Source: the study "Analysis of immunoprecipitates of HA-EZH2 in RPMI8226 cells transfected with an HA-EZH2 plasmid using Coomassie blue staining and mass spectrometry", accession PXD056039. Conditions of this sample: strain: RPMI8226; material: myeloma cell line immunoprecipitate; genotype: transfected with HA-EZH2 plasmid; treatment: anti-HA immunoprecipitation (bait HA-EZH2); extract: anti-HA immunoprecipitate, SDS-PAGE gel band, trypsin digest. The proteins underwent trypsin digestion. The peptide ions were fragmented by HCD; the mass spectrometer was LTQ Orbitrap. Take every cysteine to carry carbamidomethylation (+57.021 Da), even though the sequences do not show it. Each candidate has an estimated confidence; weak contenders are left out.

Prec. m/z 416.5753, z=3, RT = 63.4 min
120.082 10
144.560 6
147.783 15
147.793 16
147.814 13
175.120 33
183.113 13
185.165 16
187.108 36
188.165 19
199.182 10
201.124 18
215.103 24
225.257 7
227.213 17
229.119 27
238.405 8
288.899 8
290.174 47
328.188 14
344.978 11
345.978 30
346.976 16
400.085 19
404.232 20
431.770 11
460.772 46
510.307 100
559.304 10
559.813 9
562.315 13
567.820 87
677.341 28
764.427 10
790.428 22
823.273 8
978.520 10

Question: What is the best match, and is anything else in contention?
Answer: IDVLLDTFRR (confidence 0.99)

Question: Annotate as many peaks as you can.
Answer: 120.082 is immonium F, 175.120 is y1, 187.108 is int DV-CO, 201.124 is a2, 215.103 is int DV, 229.119 is b2, 290.174 is y4(2+), 328.188 is b3, 404.232 is y6(2+), 460.772 is y7(2+), 510.307 is y8(2+), 559.304 is y9-NH3(2+), 562.315 is y4-NH3, 567.820 is y9(2+), 677.341 is y5-NH3, 790.428 is y6-NH3

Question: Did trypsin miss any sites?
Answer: 1, namely after R9.